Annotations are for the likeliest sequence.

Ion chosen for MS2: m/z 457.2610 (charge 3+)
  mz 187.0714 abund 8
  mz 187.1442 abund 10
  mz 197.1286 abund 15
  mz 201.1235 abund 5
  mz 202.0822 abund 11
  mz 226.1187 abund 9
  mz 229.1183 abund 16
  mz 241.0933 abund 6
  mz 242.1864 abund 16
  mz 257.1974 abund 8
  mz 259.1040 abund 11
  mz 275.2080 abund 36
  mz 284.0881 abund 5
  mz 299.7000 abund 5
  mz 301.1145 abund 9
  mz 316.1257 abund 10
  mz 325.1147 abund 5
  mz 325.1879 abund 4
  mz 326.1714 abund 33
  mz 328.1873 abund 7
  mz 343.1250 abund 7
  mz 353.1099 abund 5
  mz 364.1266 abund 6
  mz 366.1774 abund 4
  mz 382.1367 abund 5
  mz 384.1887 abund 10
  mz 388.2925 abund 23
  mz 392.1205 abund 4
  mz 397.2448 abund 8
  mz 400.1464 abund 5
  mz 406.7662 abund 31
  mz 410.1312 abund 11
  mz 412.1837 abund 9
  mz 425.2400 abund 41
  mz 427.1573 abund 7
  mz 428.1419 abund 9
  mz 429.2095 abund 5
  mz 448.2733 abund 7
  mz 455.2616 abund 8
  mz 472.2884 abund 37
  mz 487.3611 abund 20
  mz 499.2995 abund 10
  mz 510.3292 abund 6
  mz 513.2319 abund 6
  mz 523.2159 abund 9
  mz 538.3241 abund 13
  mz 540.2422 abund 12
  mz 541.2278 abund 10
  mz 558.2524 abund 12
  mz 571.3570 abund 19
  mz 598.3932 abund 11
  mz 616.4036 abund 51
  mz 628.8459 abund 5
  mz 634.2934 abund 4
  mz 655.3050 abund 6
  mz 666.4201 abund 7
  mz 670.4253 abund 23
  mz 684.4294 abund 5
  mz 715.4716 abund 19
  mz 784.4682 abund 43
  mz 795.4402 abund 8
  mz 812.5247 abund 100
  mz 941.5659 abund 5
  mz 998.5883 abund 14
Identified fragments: 812.5247 = y7, 616.4036 = y5, 425.2400 = internal-PVEV, 275.2080 = y2, 326.1714 = internal-EPV, 406.7662 = y7^2, 388.2925 = y3, 487.3611 = y4, 715.4716 = y6, 242.1864 = internal-IK, 229.1183 = internal-VE, 197.1286 = internal-PV, 998.5883 = y9, 538.3241 = internal-PVEVI, 540.2422 = b6-H2O, 558.2524 = b6, 259.1040 = internal-GSN, 202.0822 = internal-SN, 598.3932 = y5-H2O, 541.2278 = b6-NH3, 316.1257 = internal-GSNG, 301.1145 = internal-NGE, 412.1837 = b5-NH3, 257.1974 = y2-H2O, 187.0714 = internal-GE, 328.1873 = internal-VEV, 666.4201 = internal-PVEVIK, 241.0933 = internal-GSN-H2O, 655.3050 = b7, 429.2095 = b5, 201.1235 = internal-VE-CO, 299.7000 = y5-H2O^2, 628.8459 = y12^2, 941.5659 = y8
Suggested sequence: LGSNGEPVEVIKK
Estimated probability: 99%
PTMs: none
Formula: C60H104N16O20
Theoretical neutral mass: 1368.7613 Da
Precursor error: -0.1 ppm
Intensity explained: 66%
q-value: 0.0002
From protein: Ribonuclease R (rnr, Q8KF23)
Species: Chlorobaculum tepidum

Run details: The biological source of the sample is Chlorobaculum tepidum TLS. Sample details: material: extracellular sulfur globules; time: 40 hours post incubation. The peptides result from digestion with trypsin. The method of fragmentation was HCD.